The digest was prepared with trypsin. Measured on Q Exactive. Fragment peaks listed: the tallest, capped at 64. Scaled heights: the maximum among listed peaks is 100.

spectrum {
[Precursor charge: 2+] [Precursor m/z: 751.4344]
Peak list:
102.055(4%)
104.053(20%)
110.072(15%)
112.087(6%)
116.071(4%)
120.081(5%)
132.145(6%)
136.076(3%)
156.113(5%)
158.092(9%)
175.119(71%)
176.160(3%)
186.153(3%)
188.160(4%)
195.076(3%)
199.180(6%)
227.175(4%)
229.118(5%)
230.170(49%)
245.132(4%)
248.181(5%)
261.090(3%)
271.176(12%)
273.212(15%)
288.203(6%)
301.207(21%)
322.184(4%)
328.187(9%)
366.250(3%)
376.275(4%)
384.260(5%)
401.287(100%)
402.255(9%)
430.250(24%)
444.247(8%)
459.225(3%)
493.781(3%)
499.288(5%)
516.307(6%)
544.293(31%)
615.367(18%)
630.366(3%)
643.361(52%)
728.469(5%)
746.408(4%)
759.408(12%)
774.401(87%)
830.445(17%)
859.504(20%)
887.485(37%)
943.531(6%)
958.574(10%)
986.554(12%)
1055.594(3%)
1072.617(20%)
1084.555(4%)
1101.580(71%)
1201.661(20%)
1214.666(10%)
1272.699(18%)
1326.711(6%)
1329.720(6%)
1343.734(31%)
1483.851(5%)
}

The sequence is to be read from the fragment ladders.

The precursor has m/z 751.4344 and charge 2+, which gives a neutral mass of 1500.854 Da.

Take water plus a proton (19.018) as the start and read the y series from the C-terminus:
y1 175.119: +156.101 = R
y2 288.203: +113.084 = L/I
y3 401.287: +113.084 = L/I
y 728.469: +327.182 = a gap, left open
y 859.504: +131.035 = M
y 958.574: +99.070 = V
y 1072.617: +114.043 = N
y 1201.661: +129.044 = E
Intact peptide (MH+) less the final y ion: 300.20 = A with the terminal +229.16

Reading the b ions from the N-terminus, with a proton (1.007) as the start:
b1 301.207: +300.200 = A with the terminal +229.16
b2 430.250: +129.043 = E
b3 544.293: +114.043 = N
b4 643.361: +99.068 = V
b5 774.401: +131.040 = M
b6 887.485: +113.084 = L/I
b7 986.554: +99.069 = V
b8 1101.580: +115.026 = D
b9 1214.666: +113.086 = L/I
Last b ion to MH+ minus water: 269.18 = a gap that could be L/I + R

[+229.1629]-AENVMIVDLLR, calculated mass 1500.854 Da, is the peptide that was matched. The mass differences alone cannot distinguish L from I.

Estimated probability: 0.99
Peaks accounted for: y3 = 401.287 | b5 = 774.401 | y1 = 175.119 | b8 = 1101.580 | b4 = 643.361 | whole tag = 230.170 | b6 = 887.485 | b3 = 544.293 | b2 = 430.250 | b1 = 301.207 | y10 = 1201.661 | y7 = 859.504 | Imm-M = 104.053 | y9 = 1072.617 | a4 = 615.367 | a1 = 273.212 | y2-NH3 = 271.176 | b7 = 986.554 | y8 = 958.574 | b9 = 1214.666 | internal IVD = 328.187 | y1-NH3 = 158.092 | a2 = 402.255 | y2 = 288.203 | internal LL-CO = 199.180 | Imm-R-NH3 = 112.087 | y6 = 728.469 | y3-NH3 = 384.260 | y4-NH3 = 499.288 | internal DL = 229.118 | internal LL = 227.175 | a5 = 746.408 | Imm-E = 102.055 | b8-NH3 = 1084.555 | internal MI = 245.132 | y9-NH3 = 1055.594 | internal MIVD = 459.225